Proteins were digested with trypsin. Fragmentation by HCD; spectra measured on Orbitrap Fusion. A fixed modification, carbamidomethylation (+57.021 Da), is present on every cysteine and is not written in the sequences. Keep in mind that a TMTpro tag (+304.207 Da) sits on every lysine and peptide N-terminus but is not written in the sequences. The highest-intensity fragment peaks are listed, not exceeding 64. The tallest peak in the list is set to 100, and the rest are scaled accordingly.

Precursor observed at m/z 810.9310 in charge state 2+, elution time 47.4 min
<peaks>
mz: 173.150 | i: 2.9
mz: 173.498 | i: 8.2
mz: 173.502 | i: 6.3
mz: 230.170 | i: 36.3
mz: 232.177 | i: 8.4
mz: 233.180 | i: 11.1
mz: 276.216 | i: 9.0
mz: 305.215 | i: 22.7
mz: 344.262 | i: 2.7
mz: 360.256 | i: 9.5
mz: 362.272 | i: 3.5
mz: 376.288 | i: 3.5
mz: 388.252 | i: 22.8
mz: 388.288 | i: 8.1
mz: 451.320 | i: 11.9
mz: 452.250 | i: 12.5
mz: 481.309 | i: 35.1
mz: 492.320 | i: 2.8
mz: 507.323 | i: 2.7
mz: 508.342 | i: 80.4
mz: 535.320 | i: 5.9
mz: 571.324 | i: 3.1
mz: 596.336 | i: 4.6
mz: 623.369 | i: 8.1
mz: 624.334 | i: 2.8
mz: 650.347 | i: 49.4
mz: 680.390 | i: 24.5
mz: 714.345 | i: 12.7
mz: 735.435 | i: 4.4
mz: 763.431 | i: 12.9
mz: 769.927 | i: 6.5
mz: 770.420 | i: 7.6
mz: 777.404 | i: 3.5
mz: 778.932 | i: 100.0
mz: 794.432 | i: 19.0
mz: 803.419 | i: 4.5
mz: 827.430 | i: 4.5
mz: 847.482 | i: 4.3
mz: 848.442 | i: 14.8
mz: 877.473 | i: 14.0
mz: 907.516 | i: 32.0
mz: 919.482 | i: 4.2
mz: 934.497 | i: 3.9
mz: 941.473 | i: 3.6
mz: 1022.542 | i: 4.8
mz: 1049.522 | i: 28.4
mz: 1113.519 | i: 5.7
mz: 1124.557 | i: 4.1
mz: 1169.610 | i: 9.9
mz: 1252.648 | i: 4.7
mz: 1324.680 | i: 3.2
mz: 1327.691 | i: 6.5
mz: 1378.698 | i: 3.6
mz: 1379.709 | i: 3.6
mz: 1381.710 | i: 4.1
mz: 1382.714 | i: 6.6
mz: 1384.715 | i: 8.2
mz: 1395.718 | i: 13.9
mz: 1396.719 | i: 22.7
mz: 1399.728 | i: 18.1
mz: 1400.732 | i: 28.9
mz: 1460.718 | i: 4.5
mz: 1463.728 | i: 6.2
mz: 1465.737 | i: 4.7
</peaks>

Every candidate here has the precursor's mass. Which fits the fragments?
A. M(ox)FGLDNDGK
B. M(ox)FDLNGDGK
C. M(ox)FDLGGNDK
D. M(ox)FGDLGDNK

Answer: B
Matched b and y fragment ions: 7 for A, 13 for B, 10 for C and 6 for D.

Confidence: almost certain, 99%
Annotated peaks:
mz,ion
305.215,intact tag
451.320,y_1
452.250,b_1
508.342,y_2
535.320,b_2-CH4SO
571.324,a_2
623.369,y_3
650.347,b_3-CH4SO
680.390,y_4
714.345,b_3
763.431,b_4-CH4SO
777.404,y_5-NH3
778.932,parent-CH4SO^2
794.432,y_5
827.430,b_4
877.473,b_5-CH4SO
907.516,y_6
934.497,b_6-CH4SO
941.473,b_5
1022.542,y_7
1049.522,b_7-CH4SO
1113.519,b_7
1169.610,y_8